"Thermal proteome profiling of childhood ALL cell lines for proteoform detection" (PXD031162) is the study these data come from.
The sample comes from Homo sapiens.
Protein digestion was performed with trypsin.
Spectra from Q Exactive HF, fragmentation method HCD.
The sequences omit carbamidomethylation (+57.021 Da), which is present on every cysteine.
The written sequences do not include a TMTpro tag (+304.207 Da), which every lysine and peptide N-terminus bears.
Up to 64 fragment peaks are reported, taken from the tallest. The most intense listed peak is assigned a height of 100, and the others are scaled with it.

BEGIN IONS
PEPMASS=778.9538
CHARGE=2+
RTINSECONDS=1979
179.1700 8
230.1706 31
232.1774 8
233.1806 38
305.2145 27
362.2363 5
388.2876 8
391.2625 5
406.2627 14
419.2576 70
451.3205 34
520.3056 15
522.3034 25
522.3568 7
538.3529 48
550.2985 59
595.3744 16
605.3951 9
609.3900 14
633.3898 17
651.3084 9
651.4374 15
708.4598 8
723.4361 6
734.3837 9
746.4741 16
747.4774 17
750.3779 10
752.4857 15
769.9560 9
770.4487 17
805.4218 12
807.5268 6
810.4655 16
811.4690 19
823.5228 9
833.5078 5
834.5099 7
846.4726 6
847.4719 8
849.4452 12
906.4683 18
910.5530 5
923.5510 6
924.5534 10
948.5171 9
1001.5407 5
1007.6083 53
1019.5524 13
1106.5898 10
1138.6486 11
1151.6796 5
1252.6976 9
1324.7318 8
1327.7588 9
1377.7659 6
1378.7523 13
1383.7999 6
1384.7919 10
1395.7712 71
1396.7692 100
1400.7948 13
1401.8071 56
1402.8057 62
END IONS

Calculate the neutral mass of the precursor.
A neutral mass of 1555.893 Da follows from (m/z − 1.00728) × 2.

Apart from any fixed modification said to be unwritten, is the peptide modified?
None to report.

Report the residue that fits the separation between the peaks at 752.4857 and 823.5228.
The gap amounts to 71.0371; the matching residue is alanine (A) at residue mass 71.0371.

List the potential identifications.
1. NMPSATISK: confident, 99%

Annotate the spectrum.
419.2576  b1
550.2985  b2
1007.6083  y7
538.3529  y2
451.3205  y1
305.2145  intact tag
522.3034  a2
906.4683  b6
651.4374  y3
752.4857  y4
1019.5524  b7
805.4218  b5
1138.6486  y8
1106.5898  b8
734.3837  b4
823.5228  y5
910.5530  y6
1001.5407  b7-18
391.2625  a1

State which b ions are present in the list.
b1, b2, b4, b5, b6, b7 and b8.

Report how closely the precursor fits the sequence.
The calculated value is m/z 778.9517, and the resulting error is +2.7 ppm.